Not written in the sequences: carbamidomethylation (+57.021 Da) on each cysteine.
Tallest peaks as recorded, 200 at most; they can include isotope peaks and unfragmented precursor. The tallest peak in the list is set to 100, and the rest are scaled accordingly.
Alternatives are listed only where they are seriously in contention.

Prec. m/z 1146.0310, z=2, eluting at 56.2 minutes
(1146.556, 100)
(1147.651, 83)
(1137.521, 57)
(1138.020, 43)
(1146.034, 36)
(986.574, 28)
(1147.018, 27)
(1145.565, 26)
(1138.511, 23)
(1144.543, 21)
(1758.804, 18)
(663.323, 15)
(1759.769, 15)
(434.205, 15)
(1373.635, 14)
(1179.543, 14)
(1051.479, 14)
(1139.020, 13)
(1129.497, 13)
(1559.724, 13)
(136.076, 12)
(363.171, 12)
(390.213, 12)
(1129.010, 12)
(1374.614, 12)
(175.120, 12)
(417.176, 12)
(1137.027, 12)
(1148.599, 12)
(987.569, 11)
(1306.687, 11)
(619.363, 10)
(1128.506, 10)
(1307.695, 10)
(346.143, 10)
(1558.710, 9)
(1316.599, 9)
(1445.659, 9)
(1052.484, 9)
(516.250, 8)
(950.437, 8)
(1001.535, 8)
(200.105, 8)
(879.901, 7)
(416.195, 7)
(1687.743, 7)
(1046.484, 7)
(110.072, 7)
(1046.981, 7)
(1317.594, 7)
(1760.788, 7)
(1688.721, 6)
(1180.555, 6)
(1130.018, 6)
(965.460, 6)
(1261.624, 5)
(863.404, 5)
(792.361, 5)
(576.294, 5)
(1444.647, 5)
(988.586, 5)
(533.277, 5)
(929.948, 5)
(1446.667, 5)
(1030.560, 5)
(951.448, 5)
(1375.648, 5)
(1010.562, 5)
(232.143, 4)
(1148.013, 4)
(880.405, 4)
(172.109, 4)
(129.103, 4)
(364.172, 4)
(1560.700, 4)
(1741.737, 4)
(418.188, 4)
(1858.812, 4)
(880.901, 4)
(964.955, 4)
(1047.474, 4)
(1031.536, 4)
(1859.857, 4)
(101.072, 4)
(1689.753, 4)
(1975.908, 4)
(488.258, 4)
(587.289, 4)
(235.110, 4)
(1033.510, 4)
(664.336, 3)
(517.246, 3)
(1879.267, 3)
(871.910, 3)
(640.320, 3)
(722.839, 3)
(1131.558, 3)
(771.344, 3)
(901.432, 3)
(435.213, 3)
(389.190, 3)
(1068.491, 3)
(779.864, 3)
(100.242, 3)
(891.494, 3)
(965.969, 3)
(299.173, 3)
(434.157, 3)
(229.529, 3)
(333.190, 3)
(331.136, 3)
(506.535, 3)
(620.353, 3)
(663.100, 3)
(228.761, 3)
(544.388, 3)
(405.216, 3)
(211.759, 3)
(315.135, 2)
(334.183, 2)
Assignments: 175.12 -> y(1) +R; 232.14 -> y(2) +G; 333.19 -> y(3) +T; 390.21 -> y(4) +G; 576.29 -> y(5) +W; 663.32 -> y(6) +S; 792.36 -> y(7) +E; 863.40 -> y(8) +A; 950.44 -> y(9) +S; 1051.48 -> y(10) +T; 1179.54 -> y(11) +Q; 1316.60 -> y(12) +H; 1373.64 -> y(13) +G; 1444.65 -> y(14) +A; 722.84 -> y(14) 2+; 1558.71 -> y(15) +N; 779.86 -> y(15) 2+; 1687.74 -> y(16) +E; 1758.80 -> y(17) +A; 879.90 -> y(17) 2+; 964.96 -> y(19) 2+ +AV; 1046.48 -> y(20) 2+ +Y; 200.11 -> b(2) +QA; 363.17 -> b(3) +Y; 434.21 -> b(4) +A; 533.28 -> b(5) +V; 771.34 -> y(15)-NH3 2+; 1741.74 -> y(17)-NH3; 346.14 -> b(3)-NH3; 416.20 -> b(4)-H2O; 417.18 -> b(4)-NH3; 516.25 -> b(5)-NH3; 587.29 -> b(6)-NH3; 101.07 -> a(1); 172.11 -> a(2); 1137.03 -> parent-H2O 2+; 1137.52 -> parent-NH3 2+; 1146.03 -> parent 2+; 235.11 -> internal AY; 315.14 -> internal AEN; 405.22 -> internal AYAV; 110.07 -> immonium H; 136.08 -> immonium Y; 364.17 -> b(3) 13C; 880.41 -> y(17) 2+ 13C; 880.90 -> y(17) 2+ 13C2; 951.45 -> y(9) 13C; 965.46 -> y(19) 2+ 13C; 965.97 -> y(19) 2+ 13C2; 1046.98 -> y(20) 2+ 13C; 1047.47 -> y(20) 2+ 13C2; 1052.48 -> y(10) 13C; 1138.02 -> parent-NH3 2+ 13C; 1180.56 -> y(11) 13C; 1317.59 -> y(12) 13C; 1559.72 -> y(15) 13C
Putative peptide: QAYAVAENAGHQTSAESWGTGR (confidence 0.99)
Formula: C96H143N31O35; Calculated mass: 2290.0363 Da; Explained intensity: 46%; Backbone bonds with an ion: 20 of 21; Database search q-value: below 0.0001; Protein match: Large ribosomal subunit protein uL4 (RPL4B, A0A1D8PFV1); Location: 49-70; Neutral mass: 2290.047 Da

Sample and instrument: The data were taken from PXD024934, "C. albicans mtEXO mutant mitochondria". The sample material stems from Candida albicans. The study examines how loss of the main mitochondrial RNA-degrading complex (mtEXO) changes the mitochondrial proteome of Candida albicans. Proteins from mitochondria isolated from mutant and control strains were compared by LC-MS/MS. Digestion: trypsin. The measurements used LTQ Orbitrap Elite as the mass spectrometer and HCD for fragmentation.